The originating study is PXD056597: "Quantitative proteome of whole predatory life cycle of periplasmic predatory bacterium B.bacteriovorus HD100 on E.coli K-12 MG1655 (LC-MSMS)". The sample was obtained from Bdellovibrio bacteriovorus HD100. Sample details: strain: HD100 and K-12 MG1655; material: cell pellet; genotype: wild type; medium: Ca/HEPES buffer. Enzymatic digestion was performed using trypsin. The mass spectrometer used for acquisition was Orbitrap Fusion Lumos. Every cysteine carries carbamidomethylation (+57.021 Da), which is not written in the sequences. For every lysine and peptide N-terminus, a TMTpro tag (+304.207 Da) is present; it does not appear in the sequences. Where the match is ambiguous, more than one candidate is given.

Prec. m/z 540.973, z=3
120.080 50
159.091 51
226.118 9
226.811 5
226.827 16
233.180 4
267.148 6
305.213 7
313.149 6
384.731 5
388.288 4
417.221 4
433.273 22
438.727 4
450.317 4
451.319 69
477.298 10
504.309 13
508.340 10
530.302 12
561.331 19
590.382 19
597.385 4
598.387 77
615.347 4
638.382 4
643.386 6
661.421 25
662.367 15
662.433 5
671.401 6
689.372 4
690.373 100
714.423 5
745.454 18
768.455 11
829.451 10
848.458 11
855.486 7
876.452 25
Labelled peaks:
m/z 451.319: y1
m/z 598.387: y2
m/z 745.454: y3
m/z 433.273: b1
m/z 504.309: b2
m/z 561.331: b3
m/z 690.373: b4
m/z 876.452: b5
m/z 848.458: a5
m/z 120.080: imm. F
m/z 159.091: imm. W
m/z 305.213: tag ion
Interpretation: QAGEWFFK
Confidence: secure, 99%
Modifications: only the fixed ones
Formula: C66[13C]14H115N13[15N]4O18
Calculated monoisotopic mass: 1619.8957 Da
Organism: Bdellovibrio bacteriovorus